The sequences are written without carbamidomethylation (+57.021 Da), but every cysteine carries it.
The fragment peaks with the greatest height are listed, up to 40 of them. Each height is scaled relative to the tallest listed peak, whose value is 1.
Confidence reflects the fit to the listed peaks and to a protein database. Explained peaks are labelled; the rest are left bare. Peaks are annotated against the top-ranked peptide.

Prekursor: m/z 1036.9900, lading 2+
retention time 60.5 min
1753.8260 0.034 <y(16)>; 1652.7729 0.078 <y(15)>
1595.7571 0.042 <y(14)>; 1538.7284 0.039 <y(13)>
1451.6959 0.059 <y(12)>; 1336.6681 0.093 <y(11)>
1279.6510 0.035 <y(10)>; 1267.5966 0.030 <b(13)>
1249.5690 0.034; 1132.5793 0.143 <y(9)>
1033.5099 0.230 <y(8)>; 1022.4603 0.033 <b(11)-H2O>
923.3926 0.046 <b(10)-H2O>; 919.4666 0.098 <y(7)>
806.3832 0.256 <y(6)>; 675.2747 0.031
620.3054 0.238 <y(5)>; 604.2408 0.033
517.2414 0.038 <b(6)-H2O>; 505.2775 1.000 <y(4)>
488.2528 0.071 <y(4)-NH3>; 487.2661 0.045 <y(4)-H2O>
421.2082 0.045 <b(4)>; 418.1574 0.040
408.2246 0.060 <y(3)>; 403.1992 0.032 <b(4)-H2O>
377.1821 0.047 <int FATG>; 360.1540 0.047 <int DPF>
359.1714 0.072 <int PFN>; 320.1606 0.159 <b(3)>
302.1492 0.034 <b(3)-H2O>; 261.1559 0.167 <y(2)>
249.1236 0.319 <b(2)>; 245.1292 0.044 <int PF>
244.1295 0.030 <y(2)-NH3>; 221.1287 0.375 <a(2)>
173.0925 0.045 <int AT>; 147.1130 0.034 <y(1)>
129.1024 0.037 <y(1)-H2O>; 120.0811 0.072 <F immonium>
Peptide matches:
  TFATGGSDGFVNIWDPFNK - almost certain
Modified residues: none
Mass error: +0.7 ppm
Intensity explained: 97%
Backbone bonds with an ion: 17 of 18
Species: Homo sapiens
Neutral mass: 2071.965 Da

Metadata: Material from Homo sapiens was analysed. Fragmentation was carried out by HCD.